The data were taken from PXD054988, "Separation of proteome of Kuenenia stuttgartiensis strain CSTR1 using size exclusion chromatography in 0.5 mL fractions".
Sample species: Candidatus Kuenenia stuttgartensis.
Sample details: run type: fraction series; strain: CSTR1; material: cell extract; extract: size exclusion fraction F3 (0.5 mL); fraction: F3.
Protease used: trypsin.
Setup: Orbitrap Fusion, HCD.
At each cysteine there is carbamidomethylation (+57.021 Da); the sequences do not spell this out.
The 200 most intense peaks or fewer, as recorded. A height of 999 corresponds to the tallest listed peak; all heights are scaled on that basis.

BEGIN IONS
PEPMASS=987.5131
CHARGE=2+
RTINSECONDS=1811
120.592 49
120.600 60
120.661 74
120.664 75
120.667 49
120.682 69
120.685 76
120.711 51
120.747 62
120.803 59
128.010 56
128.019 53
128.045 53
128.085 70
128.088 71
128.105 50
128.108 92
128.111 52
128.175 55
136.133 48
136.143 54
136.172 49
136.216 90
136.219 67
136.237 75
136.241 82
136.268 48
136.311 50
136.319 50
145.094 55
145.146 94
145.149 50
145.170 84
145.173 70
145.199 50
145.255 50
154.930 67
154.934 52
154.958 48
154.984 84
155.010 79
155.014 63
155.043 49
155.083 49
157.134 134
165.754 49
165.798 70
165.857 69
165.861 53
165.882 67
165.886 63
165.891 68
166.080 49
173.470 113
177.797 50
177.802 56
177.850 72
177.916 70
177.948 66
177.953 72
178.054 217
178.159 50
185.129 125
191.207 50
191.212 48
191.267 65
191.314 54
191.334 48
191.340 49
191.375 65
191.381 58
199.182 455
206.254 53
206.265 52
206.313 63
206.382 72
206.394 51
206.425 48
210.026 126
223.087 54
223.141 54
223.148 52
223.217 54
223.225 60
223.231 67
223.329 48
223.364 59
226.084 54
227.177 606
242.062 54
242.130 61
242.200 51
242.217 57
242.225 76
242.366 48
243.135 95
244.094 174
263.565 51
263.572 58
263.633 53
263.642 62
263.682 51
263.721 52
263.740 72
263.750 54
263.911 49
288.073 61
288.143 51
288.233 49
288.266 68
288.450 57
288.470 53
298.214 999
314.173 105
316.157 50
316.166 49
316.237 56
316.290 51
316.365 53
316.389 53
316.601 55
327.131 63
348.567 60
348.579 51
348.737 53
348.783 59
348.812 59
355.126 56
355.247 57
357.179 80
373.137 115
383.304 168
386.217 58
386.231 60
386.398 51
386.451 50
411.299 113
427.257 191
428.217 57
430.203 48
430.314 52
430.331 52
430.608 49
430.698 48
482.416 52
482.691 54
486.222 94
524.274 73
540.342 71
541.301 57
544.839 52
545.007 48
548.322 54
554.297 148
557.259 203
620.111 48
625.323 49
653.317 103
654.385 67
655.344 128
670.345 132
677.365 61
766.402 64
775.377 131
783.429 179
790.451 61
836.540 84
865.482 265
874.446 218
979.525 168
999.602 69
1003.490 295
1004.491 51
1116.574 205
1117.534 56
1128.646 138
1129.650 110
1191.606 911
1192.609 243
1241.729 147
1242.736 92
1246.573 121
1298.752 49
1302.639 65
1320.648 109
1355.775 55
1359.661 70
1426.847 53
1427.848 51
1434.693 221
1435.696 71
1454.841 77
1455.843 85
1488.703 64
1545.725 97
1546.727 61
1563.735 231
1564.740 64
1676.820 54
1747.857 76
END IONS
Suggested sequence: IIAIENEPDNPLTHVELG - high
Calculated monoisotopic mass: 1973.0106 Da
Error: +0.5 ppm
Explained intensity: 36%
Bonds covered: 10 of 17
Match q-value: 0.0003
Peak labels: 554.30 y5, 655.34 y6, 865.48 y8, 979.53 y9, 1191.61 y11, 1320.65 y12, 1434.69 y13, 1563.74 y14, 1676.82 y15, 1747.86 y16, 227.18 b2, 298.21 b3, 411.30 b4, 540.34 b5, 654.39 b6, 783.43 b7, 1545.73 y14-H2O, 766.40 b7-NH3, 199.18 a2, 383.30 a4, 314.17 int. AIE, 327.13 int. PDN, 355.13 int. ENE-H2O, 357.18 int. IEN, 373.14 int. ENE, 427.26 int. IAIE, 428.22 int. AIEN, 486.22 int. IENE, 548.32 int. PLTHV, 677.37 int. PLTHVE, 1192.61 y11 13C, 1435.70 y13 13C, 1546.73 y14-H2O 13C, 1564.74 y14 13C